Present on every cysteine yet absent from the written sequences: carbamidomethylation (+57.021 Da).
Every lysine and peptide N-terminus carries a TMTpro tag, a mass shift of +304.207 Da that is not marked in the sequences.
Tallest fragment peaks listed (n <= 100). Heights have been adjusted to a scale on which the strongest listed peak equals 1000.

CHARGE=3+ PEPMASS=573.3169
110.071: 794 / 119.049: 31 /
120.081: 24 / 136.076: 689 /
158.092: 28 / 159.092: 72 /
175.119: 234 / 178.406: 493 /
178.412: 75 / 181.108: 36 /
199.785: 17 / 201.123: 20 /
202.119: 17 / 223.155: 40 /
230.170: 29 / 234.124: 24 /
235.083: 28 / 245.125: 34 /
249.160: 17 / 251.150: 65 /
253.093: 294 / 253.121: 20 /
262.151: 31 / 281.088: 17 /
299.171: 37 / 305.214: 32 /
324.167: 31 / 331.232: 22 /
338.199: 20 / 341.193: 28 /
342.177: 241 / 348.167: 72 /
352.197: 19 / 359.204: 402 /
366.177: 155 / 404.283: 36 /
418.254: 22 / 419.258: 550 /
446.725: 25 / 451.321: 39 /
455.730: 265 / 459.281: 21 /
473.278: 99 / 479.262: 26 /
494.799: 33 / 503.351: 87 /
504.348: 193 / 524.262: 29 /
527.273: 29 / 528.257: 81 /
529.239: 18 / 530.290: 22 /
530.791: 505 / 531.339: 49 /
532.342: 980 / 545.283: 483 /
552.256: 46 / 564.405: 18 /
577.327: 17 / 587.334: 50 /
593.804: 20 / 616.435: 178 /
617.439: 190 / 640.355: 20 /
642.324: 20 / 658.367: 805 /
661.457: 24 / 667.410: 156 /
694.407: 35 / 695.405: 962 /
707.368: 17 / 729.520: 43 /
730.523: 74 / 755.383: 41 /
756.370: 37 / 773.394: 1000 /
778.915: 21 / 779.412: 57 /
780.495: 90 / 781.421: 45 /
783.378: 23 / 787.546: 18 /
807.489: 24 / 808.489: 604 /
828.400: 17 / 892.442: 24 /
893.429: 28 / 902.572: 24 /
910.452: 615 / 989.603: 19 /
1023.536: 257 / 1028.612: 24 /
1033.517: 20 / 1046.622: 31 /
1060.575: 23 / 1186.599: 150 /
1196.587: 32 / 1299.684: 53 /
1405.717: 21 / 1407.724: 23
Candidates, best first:
1. NIYLHDIWPSR: very strong, 99%
Modifications: only the fixed ones
Theoretical neutral mass: 1716.9272 Da
Mass error: +1.0 ppm
Matched intensity: 83%
Protein's organism: Homo sapiens
Neutral mass: 1716.929 Da
Order not fixed by the main ion series: none
Fragment assignments: 110.071 is immonium H; 136.076 is immonium Y; 158.092 is y1-NH3+; 159.092 is immonium W; 175.119 is y1+; 223.155 is internal-LH-CO; 245.125 is y2-NH3+; 251.150 is internal-LH; 253.093 is internal-HD; 262.151 is y2+; 305.214 is intact tag; 341.193 is y3-H2O+; 342.177 is y3-NH3+; 359.204 is y3+; 366.177 is internal-LHD; 419.258 is b1+; 446.725 is y7-H2O++; 455.730 is y7++; 473.278 is b5++; 479.262 is internal-LHDI; 504.348 is a2+; 527.273 is y4-H2O+; 528.257 is y4-NH3+; 529.239 is internal-YLHD; 530.791 is b6++; 532.342 is b2+; 545.283 is y4+; 552.256 is internal-HDIW; 587.334 is b7++; 593.804 is y9++; 640.355 is y5-H2O+; 658.367 is y5+; 667.410 is a3+; 695.405 is b3+; 755.383 is y6-H2O+; 756.370 is y6-NH3+; 773.394 is y6+; 780.495 is a4+; 808.489 is b4+; 892.442 is y7-H2O+; 893.429 is y7-NH3+; 910.452 is y7+; 1023.536 is y8+; 1060.575 is b6+; 1186.599 is y9+; 1299.684 is y10+

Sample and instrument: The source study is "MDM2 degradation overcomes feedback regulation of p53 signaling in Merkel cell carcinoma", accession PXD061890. Sample organism: Homo sapiens. Proteolysis: trypsin. Instrument: Orbitrap Fusion Lumos (fragmentation by HCD).